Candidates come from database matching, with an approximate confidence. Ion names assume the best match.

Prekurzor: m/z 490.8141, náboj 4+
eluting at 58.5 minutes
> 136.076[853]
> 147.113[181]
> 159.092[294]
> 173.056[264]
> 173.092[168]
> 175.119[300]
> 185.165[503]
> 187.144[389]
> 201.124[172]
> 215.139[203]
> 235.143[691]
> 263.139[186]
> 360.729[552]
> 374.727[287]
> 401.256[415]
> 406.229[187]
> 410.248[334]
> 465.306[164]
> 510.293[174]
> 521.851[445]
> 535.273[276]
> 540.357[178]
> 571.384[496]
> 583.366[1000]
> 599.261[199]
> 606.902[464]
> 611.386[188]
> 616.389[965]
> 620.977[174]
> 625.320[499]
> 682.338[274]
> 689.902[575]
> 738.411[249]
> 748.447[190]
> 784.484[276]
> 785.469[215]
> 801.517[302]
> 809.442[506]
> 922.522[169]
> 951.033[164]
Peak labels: y14(3+) 583.37, y15(3+) 616.39, a2 185.17, y9(2+) 571.38, y10(2+) 606.90, y8(2+) 521.85, y6(2+) 401.26, b7(2+) 410.25, y6 801.52, y1 175.12, b6(2+) 374.73, y6-NH3 784.48, b6 748.45, b5 611.39, y13(3+) 540.36, y7(2+) 465.31
Peptide matches: {"LVERLHAVLKPFLLRR": "99%"}
Chemical formula: C92H158N28O19; Theoretical neutral mass: 1959.2258 Da; From protein: SWI/SNF-related matrix-associated actin-dependent regulator of chromatin subfamily A member 1 (SMARCA1, P28370); Protein positions: 383-398; Order not fixed by the main ion series: R4-L5, P11-R15

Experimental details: The sample originates from Homo sapiens. His10-SUMO-2 conjugates purified in one step under denaturing conditions, digested, and analysed by label-free LC-MS/MS on a Q Exactive. Recorded for this sample: strain: U2OS; treatment: untreated; time: 0 h; extract: His10-SUMO-2 conjugate purification (denaturing). Digest: trypsin. How were the ions fragmented? By HCD.